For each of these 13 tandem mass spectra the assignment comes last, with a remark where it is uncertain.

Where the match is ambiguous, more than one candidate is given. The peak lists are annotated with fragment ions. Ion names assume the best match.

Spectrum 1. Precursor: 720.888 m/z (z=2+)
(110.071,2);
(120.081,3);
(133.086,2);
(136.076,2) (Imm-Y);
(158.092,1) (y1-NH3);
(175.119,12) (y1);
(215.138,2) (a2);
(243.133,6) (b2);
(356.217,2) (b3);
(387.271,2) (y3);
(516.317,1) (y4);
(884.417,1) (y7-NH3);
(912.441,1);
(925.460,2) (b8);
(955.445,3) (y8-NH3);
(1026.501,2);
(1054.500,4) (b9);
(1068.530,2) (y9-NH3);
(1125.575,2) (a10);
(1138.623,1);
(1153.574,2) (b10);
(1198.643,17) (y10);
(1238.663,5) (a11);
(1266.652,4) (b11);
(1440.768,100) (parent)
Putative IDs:
* LELLAAYEEVIR with a sodium ion in place of a proton (+21.982 Da); the site is not settled - 90%

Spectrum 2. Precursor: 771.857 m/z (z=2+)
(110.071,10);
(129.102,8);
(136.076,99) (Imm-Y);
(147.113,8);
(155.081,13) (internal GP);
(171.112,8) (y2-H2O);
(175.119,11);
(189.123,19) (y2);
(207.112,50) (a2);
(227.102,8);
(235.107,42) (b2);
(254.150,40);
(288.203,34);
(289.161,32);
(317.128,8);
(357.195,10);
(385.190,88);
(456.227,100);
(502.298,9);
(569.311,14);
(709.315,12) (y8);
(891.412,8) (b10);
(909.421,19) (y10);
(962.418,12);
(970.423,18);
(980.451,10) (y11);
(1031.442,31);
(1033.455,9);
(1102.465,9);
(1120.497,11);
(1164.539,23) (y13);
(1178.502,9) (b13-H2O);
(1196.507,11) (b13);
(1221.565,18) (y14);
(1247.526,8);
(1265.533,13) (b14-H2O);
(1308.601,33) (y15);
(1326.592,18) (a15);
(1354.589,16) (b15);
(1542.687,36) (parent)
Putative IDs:
* YASGPSASLGGPESAVA and a sodium ion in place of a proton (+21.982 Da), position not fixed by the fragments - 90%

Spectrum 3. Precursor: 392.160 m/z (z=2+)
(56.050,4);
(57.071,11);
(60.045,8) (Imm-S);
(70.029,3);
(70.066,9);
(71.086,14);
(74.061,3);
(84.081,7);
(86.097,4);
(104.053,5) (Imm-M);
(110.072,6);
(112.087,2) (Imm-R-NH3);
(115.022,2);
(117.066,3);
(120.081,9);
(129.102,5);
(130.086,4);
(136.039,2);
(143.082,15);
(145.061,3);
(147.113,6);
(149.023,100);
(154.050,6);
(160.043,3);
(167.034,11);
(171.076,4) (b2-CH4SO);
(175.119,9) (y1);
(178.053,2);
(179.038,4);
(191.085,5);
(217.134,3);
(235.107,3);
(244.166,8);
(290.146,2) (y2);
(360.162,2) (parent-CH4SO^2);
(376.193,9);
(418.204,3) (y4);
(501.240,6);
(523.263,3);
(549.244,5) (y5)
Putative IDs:
* M[+15.9949]SMGADR - 75%

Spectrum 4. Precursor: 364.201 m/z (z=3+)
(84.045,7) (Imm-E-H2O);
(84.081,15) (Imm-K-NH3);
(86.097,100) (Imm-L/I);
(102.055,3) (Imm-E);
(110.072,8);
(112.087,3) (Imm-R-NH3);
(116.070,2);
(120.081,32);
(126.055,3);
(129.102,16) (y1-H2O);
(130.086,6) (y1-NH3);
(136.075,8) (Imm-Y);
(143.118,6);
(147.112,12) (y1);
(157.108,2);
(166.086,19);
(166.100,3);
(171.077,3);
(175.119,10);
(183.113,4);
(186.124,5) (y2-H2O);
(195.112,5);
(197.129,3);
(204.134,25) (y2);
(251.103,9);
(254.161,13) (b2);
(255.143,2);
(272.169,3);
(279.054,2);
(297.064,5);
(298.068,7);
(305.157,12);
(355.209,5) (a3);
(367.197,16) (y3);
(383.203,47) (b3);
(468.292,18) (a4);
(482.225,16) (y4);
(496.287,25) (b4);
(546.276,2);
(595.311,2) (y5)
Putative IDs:
* RPELIDYGK - 99%
Calculated mass: 1089.5819 Da; Matched intensity: 71%; Specificity: one end was not made by the enzyme

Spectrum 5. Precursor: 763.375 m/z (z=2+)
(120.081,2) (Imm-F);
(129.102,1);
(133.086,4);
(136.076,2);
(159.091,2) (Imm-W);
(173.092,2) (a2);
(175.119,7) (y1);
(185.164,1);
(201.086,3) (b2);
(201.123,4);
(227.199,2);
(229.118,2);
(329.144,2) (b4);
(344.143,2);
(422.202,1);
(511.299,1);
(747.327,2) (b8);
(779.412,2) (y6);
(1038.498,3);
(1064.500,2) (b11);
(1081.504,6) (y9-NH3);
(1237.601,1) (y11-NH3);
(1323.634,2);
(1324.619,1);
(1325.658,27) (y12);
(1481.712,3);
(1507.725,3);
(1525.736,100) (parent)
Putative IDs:
* AEAGVPAEFGIWTR + a sodium ion in place of a proton (+21.982 Da) (site open) - 40%

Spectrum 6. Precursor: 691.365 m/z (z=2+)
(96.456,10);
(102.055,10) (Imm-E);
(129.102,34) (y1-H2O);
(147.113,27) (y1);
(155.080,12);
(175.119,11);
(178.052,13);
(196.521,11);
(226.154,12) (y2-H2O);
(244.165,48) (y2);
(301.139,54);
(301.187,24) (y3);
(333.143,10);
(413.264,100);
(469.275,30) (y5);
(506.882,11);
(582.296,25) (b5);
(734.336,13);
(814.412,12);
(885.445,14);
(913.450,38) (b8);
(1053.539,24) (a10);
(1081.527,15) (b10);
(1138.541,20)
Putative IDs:
* RPEAQPYAPAGPK - 90%
Calculated mass: 1380.7150 Da; Matched intensity: 50%; Specificity: one end was not made by the enzyme

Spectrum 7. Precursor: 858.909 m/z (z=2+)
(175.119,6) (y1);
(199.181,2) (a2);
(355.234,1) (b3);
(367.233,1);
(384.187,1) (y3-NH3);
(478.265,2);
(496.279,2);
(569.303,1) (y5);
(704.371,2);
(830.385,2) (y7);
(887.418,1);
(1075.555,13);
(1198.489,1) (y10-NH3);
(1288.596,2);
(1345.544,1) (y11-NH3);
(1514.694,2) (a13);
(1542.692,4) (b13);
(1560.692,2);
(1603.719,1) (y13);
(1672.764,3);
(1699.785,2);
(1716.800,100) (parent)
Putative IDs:
* LLQFYAETC[+57.0215]PAPER and a sodium ion in place of a proton (+21.982 Da), position not fixed by the fragments - 40%

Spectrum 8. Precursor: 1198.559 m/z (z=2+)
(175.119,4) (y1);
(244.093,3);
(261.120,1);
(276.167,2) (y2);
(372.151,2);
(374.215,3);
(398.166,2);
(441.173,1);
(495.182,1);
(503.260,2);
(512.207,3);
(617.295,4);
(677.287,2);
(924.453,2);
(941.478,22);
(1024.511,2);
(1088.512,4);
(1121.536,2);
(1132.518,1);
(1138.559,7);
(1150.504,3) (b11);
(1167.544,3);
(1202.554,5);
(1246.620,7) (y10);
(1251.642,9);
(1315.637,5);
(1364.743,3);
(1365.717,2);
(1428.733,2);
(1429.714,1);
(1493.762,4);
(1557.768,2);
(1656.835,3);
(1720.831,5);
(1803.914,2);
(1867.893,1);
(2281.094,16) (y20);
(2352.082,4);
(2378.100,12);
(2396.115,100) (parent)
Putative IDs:
* DAAGLESQLQDTQELLQEETR plus a sodium ion in place of a proton (+21.982 Da), site not determined - 30%

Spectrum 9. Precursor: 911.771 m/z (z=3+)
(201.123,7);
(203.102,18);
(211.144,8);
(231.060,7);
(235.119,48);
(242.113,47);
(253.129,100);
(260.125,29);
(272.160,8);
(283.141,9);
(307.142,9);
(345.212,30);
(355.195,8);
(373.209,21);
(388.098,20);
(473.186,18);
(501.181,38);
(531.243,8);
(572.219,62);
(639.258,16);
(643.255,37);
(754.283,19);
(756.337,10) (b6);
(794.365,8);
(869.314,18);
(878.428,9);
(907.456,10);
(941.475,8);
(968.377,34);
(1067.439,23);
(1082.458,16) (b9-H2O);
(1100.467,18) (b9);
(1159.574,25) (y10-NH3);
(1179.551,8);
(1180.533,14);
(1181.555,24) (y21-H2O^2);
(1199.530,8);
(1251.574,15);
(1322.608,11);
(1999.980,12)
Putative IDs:
* QPKNQC[+57.0215]QTDTAN[+0.9840]AVSRIPTSQMEK - 30%
* QPKNQC[+57.0215]QTDTANAVSRIPTSQMEK picked at isotope +1 - 20%
Deamidation and a 13C precursor both add about 1 Da.

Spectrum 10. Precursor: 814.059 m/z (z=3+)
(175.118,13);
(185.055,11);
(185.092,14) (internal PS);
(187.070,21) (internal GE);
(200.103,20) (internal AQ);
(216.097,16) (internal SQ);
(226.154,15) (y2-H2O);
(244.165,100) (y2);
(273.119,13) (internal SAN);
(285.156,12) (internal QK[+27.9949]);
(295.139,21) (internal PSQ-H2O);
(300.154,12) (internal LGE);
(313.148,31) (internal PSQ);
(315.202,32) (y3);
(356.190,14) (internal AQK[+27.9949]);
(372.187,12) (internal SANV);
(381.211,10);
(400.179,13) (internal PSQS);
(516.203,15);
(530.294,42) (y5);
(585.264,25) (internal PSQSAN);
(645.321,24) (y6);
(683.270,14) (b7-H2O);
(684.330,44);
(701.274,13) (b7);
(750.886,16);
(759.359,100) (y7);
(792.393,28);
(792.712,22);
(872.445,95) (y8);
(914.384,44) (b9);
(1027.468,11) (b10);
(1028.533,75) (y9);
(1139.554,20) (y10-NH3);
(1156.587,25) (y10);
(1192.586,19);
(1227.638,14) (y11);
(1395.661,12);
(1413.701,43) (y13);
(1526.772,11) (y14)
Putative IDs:
* DDPSQSANVLGEAQK[+27.9949]LNDSQAPK - 90%
Calculated mass: 2439.1514 Da; Matched intensity: 83%

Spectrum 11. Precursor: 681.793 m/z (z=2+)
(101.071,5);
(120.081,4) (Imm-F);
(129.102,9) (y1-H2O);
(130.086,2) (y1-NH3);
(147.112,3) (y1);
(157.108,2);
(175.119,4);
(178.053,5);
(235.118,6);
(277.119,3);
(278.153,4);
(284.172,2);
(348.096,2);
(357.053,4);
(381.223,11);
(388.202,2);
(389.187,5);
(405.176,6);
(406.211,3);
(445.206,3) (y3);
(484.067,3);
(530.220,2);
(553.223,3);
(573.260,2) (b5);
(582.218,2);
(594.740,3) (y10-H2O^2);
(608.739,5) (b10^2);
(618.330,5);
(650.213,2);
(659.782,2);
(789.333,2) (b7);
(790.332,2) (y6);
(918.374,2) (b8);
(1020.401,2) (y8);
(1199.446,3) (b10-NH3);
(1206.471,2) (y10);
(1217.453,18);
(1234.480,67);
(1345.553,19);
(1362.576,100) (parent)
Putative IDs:
* RGETESEEFEK + a sodium ion in place of a proton (+21.982 Da) (site open) - 40%

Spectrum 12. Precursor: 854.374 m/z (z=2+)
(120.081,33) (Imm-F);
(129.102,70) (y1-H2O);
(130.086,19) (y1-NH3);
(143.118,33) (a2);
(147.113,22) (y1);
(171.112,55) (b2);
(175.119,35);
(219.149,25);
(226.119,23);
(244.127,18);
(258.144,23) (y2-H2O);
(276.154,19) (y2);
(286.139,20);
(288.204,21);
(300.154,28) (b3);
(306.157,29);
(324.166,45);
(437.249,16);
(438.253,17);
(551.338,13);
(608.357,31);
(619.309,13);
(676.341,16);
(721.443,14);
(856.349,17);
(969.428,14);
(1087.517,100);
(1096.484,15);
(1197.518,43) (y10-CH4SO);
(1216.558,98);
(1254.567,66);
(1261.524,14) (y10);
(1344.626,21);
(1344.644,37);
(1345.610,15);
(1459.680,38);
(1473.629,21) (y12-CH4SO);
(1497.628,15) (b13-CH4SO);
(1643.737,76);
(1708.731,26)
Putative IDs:
* VAEFTTNLM[+15.9949]EEEEK plus a sodium ion in place of a proton (+21.982 Da), site not determined - 40%

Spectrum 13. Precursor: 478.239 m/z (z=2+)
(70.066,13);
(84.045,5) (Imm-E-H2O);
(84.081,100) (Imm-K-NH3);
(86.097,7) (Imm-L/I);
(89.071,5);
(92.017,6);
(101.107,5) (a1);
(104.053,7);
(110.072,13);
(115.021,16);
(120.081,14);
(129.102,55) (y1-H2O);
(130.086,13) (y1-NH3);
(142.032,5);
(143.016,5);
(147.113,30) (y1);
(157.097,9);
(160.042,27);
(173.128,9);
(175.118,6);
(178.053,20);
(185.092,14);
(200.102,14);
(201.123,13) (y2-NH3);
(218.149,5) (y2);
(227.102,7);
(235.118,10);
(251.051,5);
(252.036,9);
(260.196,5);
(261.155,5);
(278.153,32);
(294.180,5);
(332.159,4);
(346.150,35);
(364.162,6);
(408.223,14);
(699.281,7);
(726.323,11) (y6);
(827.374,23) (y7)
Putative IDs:
* KTLEDEAK with a sodium ion in place of a proton (+21.982 Da) (unlocalised) - 90%

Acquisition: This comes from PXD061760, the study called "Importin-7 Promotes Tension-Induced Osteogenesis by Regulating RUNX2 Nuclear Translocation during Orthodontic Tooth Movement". In terms of species, the sample is from Rattus norvegicus. The study asks how the nuclear transport receptor importin-7 (IPO7) promotes tension-induced osteogenesis during orthodontic tooth movement. Rat bone marrow mesenchymal stem cells (BMSCs) under cyclic tensile strain were lysed, IPO7 was immunoprecipitated with an IgG control, and the co-precipitated proteins were identified by LC-MS/MS. The peptides result from digestion with trypsin. The mass spectrometer used for acquisition was Q Exactive. Peaks come from MaxQuant's processed lists, in which most multiply charged fragments are given as 1+.